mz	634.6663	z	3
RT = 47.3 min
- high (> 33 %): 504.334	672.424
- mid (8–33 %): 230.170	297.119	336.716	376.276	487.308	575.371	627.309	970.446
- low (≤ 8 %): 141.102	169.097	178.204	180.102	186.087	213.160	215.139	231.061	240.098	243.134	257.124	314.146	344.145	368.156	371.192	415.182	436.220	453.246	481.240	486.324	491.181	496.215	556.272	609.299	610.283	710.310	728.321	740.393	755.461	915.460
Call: LEQGQAIDDLM[Oxidation]PAQK[TMT6plex] (0.99)
Modified residues: oxidation on M11 and a TMT 6/10/11-plex tag on K15 | Theoretical neutral mass: 1900.9767 Da | Matched intensity: 85% | Cleavages seen: 10 of 14 | Organism: Mus musculus | Measured neutral mass: 1900.977 Da
Peak identities: {"141.102": "int. PA-CO", "169.097": "int. PA", "186.087": "int. QG", "215.139": "a2", "230.170": "whole tag", "231.061": "int. DD", "243.134": "b2", "257.124": "int. GQA", "314.146": "int. QGQ", "336.716": "y4^2", "344.145": "int. IDD", "371.192": "b3", "376.276": "y1", "415.182": "int. AIDD", "486.324": "y2-H2O", "487.308": "y2-NH3", "491.181": "int. DDLM[Oxidation]", "504.334": "y2", "556.272": "b5", "575.371": "y3", "609.299": "b6-H2O", "610.283": "b6-NH3", "627.309": "b6", "672.424": "y4", "740.393": "b7", "755.461": "y5-CH4SO", "970.446": "b9"}

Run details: Species: Mus musculus. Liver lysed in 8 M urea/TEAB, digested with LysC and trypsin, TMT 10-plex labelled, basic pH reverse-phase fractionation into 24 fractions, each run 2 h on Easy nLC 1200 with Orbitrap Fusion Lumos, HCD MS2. Conditions of this sample: run type: fraction series; material: liver; genotype: Hlcs floxed; time: 24 h fasted; tmt mix: eGFP-injected control and iCre-injected Hlcs liver knockout; fraction: 8. Digest: trypsin. Data were collected with HCD fragmentation on Orbitrap Fusion Lumos.